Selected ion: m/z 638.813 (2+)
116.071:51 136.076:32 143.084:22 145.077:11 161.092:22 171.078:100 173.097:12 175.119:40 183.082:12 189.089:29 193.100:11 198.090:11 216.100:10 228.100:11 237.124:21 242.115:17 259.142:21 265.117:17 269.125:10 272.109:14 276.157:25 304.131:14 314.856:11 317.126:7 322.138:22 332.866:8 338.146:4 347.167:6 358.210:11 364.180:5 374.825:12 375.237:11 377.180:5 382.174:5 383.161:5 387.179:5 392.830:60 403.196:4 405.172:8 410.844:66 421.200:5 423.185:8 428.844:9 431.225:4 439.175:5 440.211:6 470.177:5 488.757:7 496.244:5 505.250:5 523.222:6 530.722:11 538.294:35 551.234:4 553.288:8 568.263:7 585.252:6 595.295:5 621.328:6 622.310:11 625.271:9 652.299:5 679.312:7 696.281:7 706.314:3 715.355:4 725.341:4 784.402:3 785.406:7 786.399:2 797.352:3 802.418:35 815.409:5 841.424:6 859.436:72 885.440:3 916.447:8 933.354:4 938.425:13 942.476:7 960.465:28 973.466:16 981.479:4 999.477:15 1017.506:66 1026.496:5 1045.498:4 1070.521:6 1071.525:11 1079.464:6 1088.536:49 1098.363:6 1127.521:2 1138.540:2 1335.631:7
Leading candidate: STAGTGYTYVTR (high, 99%)
Mods: none | Chemical formula: C55H85N15O20 | Calculated monoisotopic mass: 1275.6095 Da | Share of listed intensity explained: 54% | Bonds covered: 9 of 11 | Taxon: Corynebacterium glutamicum | Observed mass: 1275.611 Da
Fragment matches: 171.078 = b2-H2O, 859.436 = y7, 1017.506 = y9, 1088.536 = y10, 175.119 = y1, 538.294 = y4, 802.418 = y6, 136.076 = Imm-Y, 189.089 = b2, 960.465 = y8, 161.092 = a2, 322.138 = int(TGY), 259.142 = y2-NH3, 237.124 = int(YT-CO), 265.117 = int(YT), 242.115 = b3-H2O, 999.477 = y9-H2O, 304.131 = int(TGY-H2O), 375.237 = y3, 358.210 = y3-NH3, 1071.525 = y10-NH3, 622.310 = y5-NH3, 216.100 = int(GTG), 423.185 = int(TGYT), 942.476 = y8-H2O, 621.328 = y5-H2O, 841.424 = y7-H2O, 1070.521 = y10-H2O, 595.295 = y11²⁺, 784.402 = y6-H2O

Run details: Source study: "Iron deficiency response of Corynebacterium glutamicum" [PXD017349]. The origin of the sample is Corynebacterium glutamicum ATCC 13032. Recorded for this sample: strain: ATCC 13032; genotype: wild type; material: cells; medium: glucose minimal medium; time: late exponential phase; treatment: regular iron; dose: 36 µM iron. Enzyme: trypsin. The data come from TripleTOF 6600.